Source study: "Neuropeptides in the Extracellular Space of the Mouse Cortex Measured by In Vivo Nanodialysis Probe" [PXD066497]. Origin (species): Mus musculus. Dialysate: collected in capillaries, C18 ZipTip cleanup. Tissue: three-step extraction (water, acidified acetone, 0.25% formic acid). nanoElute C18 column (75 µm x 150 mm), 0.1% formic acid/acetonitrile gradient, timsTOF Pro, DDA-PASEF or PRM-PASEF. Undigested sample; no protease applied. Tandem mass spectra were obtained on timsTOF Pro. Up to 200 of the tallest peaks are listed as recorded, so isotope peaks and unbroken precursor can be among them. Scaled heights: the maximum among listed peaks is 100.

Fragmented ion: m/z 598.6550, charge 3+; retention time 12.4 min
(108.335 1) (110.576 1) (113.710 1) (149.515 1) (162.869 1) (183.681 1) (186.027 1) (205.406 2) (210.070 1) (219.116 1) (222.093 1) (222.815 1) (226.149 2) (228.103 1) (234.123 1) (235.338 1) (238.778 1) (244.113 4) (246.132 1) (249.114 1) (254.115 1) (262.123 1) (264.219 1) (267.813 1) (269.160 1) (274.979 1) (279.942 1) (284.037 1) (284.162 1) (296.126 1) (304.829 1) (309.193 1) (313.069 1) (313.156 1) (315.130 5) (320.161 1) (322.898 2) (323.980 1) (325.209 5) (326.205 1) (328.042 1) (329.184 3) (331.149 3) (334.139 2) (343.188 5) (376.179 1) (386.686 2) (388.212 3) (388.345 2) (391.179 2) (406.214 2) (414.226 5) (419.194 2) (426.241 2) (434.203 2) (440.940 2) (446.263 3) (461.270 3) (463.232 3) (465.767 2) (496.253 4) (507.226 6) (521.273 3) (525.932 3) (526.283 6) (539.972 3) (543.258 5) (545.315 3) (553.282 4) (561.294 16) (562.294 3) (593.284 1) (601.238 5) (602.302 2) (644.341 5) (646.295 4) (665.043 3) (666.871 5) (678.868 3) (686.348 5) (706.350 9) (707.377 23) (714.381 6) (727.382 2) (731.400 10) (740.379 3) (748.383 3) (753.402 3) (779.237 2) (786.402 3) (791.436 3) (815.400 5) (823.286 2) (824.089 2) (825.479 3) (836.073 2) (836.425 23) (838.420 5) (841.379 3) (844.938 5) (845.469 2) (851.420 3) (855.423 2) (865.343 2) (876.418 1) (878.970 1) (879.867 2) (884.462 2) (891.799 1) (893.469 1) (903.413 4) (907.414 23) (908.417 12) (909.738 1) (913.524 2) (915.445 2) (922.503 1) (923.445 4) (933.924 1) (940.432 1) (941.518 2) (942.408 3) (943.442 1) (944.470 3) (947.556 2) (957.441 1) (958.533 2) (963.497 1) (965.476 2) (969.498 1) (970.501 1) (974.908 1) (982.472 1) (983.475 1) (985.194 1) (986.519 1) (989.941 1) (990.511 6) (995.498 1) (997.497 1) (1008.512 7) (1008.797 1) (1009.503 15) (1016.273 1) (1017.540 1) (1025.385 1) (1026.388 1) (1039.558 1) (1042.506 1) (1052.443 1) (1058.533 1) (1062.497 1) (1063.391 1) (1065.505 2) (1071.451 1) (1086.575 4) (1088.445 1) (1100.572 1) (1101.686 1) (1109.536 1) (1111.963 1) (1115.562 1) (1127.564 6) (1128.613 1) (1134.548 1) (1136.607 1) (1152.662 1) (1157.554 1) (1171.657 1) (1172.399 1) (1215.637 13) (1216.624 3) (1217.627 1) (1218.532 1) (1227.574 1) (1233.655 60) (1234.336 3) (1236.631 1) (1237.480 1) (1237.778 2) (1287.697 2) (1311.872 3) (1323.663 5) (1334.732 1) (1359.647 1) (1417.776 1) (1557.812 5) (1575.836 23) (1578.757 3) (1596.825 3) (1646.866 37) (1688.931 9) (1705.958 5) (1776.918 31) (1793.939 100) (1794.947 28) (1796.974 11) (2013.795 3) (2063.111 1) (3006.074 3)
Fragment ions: 446.263 y(4); 707.377 y(6) +NF; 836.425 y(7) +E; 1008.512 y(9) +TA; 1136.607 y(10) +K; 1233.655 y(11) +P; 666.871 y(12)²⁺ +V; 1646.866 y(15) +ADK; 219.116 b(2) +FA; 334.139 b(3) +D; 561.294 b(5) +KV; 958.533 b(9); 1575.836 b(14); 1688.931 b(15) +L; 990.511 y(9)-H2O; 496.253 y(9)-NH3²⁺; 1215.637 y(11)-H2O; 1216.624 y(11)-NH3; 941.518 b(9)-NH3; 1557.812 b(14)-H2O; 1793.939 precursor; 315.130 int. AEN; 562.294 b(5)+i; 1217.627 y(11)-NH3+i; 1794.947 precursor+i
Proposed sequence: FADKVPKTAENFRALS (0.99)
Modified residues: none; Formula: C81H128N22O24; Error: -2.2 ppm; Matched intensity: 47%; Bonds covered: 12 of 15; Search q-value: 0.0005; From protein: Peptidyl-prolyl cis-trans isomerase A (Ppia, P17742); Taxon: Mus musculus